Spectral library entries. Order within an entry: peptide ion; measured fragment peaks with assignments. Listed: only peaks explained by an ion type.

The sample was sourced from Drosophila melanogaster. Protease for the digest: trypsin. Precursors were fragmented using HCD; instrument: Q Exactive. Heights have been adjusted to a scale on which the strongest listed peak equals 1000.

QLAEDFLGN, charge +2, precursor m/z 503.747
peak 101.071 118 [a1]
peak 102.055 107 [E immonium]
peak 116.034 30 [y1-NH3]
peak 120.081 460 [F immonium]
peak 133.061 966 [y1]
peak 143.118 29 [LG-CO internal]
peak 171.113 34 [LG internal]
peak 172.071 45 [y2-H2O]
peak 173.056 1000 [y2-NH3]
peak 173.091 53 [AE-CO internal]
peak 183.076 31 [AE-H2O internal]
peak 185.128 40 [LA internal]
peak 190.083 650 [y2]
peak 201.087 126 [AE internal]
peak 214.155 97 [a2]
peak 224.139 68 [b2-H2O]
peak 225.123 39 [b2-NH3]
peak 227.066 29 [ED-H2O internal]
peak 233.164 46 [FL-CO internal]
peak 235.107 110 [DF-CO internal]
peak 242.149 138 [b2]
peak 245.076 64 [ED internal]
peak 261.159 57 [FL internal]
peak 263.103 73 [DF internal]
peak 295.175 29 [b3-H2O]
peak 296.159 85 [b3-NH3]
peak 298.102 57 [AED-H2O internal]
peak 303.166 41 [y3]
peak 313.187 51 [b3]
peak 316.113 172 [AED internal]
peak 374.135 31 [EDF-H2O internal]
peak 376.187 45 [DFL internal]
peak 392.147 36 [EDF internal]
peak 424.218 37 [b4-H2O]
peak 425.205 42 [b4-NH3]
peak 429.198 46 [LAED internal]
peak 442.228 30 [b4]
peak 463.183 43 [AEDF internal]
peak 539.245 183 [b5-H2O]
peak 540.233 109 [b5-NH3]
peak 557.256 95 [b5]
peak 686.314 109 [b6-H2O]
peak 704.324 76 [b6]
Probability: 99%

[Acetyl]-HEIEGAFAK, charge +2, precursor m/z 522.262
peak 101.108 50 [K immonium]
peak 102.055 94 [E immonium]
peak 110.072 317 [H immonium]
peak 120.081 834 [F immonium]
peak 129.102 897 [y1-H2O]
peak 130.086 470 [y1-NH3]
peak 147.113 695 [y1]
peak 152.082 1000 [a1]
peak 180.077 175 [b1]
peak 200.139 501 [y2-H2O]
peak 201.123 190 [y2-NH3]
peak 218.150 345 [y2]
peak 258.108 62 [EGA internal]
peak 276.135 56 [GAF internal]
peak 281.123 140 [a2]
peak 291.108 474 [b2-H2O]
peak 309.119 468 [b2]
peak 365.219 173 [y3]
peak 404.194 131 [b3-H2O]
peak 422.204 147 [b3]
peak 493.278 153 [y5]
peak 533.236 57 [b4-H2O]
peak 551.251 96 [b4]
peak 590.253 87 [b5-H2O]
peak 608.266 170 [b5]
peak 622.320 126 [y6]
peak 651.306 62 [a6]
peak 661.290 213 [b6-H2O]
peak 679.305 395 [b6]
peak 735.403 327 [y7]
peak 798.376 94 [a7]
peak 808.361 94 [b7-H2O]
peak 826.373 152 [b7]
peak 864.447 182 [y8]
Probability: 90%

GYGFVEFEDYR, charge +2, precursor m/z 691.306
peak 102.055 99 [E immonium]
peak 120.081 1000 [F immonium]
peak 136.076 469 [Y immonium]
peak 158.092 59 [y1-NH3]
peak 175.119 236 [y1]
peak 193.097 310 [a2]
peak 221.092 174 [b2]
peak 278.113 168 [b3]
peak 321.156 43 [y2-NH3]
peak 338.182 409 [y2]
peak 453.209 63 [y3]
peak 729.321 135 [y5]
peak 858.361 219 [y6]
peak 957.432 197 [y7]
peak 1161.517 108 [y9]
Probability: 99%